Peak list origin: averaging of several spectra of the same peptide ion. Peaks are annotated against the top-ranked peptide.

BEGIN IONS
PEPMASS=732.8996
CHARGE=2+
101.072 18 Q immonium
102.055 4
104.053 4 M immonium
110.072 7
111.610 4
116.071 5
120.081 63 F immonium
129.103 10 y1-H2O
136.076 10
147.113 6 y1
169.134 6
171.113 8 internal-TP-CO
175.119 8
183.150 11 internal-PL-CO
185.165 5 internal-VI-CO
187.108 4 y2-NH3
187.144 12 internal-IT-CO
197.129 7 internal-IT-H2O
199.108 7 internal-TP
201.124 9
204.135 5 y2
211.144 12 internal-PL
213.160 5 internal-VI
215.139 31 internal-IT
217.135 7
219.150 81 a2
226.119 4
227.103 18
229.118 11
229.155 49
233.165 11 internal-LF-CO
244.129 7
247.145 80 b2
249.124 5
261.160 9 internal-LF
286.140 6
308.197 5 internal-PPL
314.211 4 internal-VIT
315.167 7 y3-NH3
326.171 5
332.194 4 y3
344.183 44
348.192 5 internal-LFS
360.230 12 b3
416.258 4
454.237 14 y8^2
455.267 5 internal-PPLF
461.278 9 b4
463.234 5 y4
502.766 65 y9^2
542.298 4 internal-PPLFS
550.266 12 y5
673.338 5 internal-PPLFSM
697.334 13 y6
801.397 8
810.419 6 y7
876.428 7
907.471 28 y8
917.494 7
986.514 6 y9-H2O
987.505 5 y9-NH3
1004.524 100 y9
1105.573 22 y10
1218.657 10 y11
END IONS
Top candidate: FVITPPLFSMQGK (firm)
Modified residues: none
Chemical formula: C70H109N15O17S
Calculated monoisotopic mass: 1463.7847 Da
Bonds covered: 11 of 12

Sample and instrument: Taxonomy: Escherichia coli. Fragment ions were generated by HCD.